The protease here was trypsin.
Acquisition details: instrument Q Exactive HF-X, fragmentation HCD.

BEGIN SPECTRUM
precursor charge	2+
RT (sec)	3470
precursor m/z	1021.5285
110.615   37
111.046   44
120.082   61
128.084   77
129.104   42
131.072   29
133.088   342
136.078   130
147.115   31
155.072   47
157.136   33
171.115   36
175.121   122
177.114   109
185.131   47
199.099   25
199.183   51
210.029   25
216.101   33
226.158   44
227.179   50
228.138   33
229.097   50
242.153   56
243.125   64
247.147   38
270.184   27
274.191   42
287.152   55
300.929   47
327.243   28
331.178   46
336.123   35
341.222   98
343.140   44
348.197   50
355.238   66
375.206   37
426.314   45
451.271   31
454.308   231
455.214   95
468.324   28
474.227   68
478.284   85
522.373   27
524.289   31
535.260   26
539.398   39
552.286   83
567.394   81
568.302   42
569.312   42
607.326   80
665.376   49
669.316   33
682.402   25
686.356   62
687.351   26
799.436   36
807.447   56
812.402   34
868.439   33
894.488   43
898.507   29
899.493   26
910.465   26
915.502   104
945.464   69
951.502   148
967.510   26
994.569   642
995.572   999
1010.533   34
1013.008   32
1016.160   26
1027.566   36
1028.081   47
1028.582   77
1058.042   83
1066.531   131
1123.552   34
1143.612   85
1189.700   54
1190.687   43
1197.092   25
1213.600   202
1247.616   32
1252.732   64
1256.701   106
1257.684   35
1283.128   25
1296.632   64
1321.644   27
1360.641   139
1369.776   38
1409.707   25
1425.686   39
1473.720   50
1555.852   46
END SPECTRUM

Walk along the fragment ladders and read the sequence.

The precursor's neutral mass is 2041.042 Da, given m/z 1021.5285 and charge 2+.

y ions, from the C-terminus, starting at water plus a proton (19.018):
y1 175.121: +156.103 = R
y2 274.191: +99.070 = V
y4 478.284: +204.093 = a gap, perhaps F + G
y5 607.326: +129.042 = E
y7 807.447: +200.121 = a gap, perhaps L/I + S, or T + V
y8 894.488: +87.041 = S
y9 951.502: +57.014 = G
y10 1066.531: +115.029 = D
y11 1213.600: +147.069 = F
y12 1360.641: +147.041 = M(+15.99)
y13 1473.720: +113.079 = L/I
Interval from the last y ion to the full peptide (MH+): 568.33 = an unassigned stretch

The b-ion series, read from the N-terminus, with a start of 1.007 (one proton):
b2 227.179: +226.172 = tentatively L/I + L/I
b3 341.222: +114.043 = N
b5 569.312: +228.090 = a gap, perhaps M + P, or N + N
b6 682.402: +113.090 = L/I

That gives [226.172]N[228.090]LM[Oxidation]FDGS[200.121]E[204.093]VR; these steps do not settle the rest. Any L could be I.

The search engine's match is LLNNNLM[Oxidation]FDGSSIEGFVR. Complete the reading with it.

The gap of 226.172 is LL, calculated 226.168.
The gap of 228.090 is NN, calculated 228.086.
The gap of 200.121 is SI, calculated 200.116.
The gap of 204.093 is GF, calculated 204.090.
Total: 2040.994 Da calculated, 2041.042 Da from the precursor.

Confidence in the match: very likely
Annotation: 120.082: imm(F), 175.121: y1, 199.183: a2, 227.179: b2, 274.191: y2, 341.222: b3, 343.140: NNN internal, 478.284: y4, 552.286: b5-NH3, 569.312: b5, 607.326: y5, 665.376: b6-NH3, 682.402: b6, 807.447: y7, 812.402: b7-NH3, 894.488: y8, 951.502: y9, 1013.008: p-NH3²⁺, 1066.531: y10, 1213.600: y11, 1296.632: y12-CH4SO, 1360.641: y12, 1473.720: y13